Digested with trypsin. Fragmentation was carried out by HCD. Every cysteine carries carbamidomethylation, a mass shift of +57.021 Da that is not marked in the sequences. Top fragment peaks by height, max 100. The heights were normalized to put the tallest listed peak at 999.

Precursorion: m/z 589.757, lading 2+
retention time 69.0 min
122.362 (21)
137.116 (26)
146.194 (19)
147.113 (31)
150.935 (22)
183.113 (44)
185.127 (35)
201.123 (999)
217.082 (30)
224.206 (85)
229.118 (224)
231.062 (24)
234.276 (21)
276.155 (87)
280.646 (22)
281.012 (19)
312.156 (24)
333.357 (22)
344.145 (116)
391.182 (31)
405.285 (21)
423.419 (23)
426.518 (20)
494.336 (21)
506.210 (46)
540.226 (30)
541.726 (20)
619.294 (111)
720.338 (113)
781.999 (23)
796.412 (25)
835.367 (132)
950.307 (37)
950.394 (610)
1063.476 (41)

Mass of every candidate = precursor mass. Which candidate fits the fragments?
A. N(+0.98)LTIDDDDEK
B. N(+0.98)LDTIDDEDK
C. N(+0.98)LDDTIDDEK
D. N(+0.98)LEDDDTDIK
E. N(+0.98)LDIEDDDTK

C. Matching the b and y ions to the spectrum gives 7 for A, 8 for B, 11 for C, 4 for D and 6 for E.

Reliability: near certain, 99%
Marked peaks: {"201.123": "a2+", "950.394": "y8+", "229.118": "b2+", "835.367": "y7+", "344.145": "b3+", "720.338": "y6+", "619.294": "y5+", "276.155": "y2+", "506.210": "y4+", "1063.476": "y9+", "147.113": "y1+", "391.182": "y3+", "217.082": "internal-DT", "231.062": "internal-DD"}